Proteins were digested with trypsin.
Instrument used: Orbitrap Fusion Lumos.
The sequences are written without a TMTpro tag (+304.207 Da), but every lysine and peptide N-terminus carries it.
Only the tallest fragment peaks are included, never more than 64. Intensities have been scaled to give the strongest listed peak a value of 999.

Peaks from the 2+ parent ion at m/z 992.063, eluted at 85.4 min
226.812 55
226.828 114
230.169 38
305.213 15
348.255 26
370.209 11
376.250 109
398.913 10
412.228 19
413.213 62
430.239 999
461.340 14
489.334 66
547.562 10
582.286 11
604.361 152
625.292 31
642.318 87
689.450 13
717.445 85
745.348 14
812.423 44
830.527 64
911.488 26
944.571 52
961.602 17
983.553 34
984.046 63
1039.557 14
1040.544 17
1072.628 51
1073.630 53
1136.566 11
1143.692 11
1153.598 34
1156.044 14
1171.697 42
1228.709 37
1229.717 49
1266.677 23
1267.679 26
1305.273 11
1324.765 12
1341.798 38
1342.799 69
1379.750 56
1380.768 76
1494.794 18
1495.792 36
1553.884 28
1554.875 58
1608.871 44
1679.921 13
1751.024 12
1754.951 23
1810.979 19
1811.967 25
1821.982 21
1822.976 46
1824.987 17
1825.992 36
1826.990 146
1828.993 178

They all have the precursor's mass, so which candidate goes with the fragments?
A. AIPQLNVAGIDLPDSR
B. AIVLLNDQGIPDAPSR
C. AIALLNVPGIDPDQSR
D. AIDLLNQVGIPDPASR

AIDLLNQVGIPDPASR (D).

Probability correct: 99%
Annotation: cleaved tag at 305.213, a1 at 348.255, b1 at 376.250, y4-H2O at 412.228, y4-NH3 at 413.213, y4 at 430.239, a2 at 461.340, b2 at 489.334, b3 at 604.361, y6-NH3 at 625.292, y6 at 642.318, a4 at 689.450, b4 at 717.445, y8 at 812.423, b5 at 830.527, y9 at 911.488, b6 at 944.571, precursor-NH3 2+ at 983.553, precursor-NH3 2+ isotope at 984.046, y10 at 1039.557, b7 at 1072.628, b7 isotope at 1073.630, y11-NH3 at 1136.566, y11 at 1153.598, b8 at 1171.697, b9 at 1228.709, b9 isotope at 1229.717, y12 at 1266.677, y12 isotope at 1267.679, b10-NH3 at 1324.765, b10 at 1341.798, y13 at 1379.750, y14 at 1494.794, b12 at 1553.884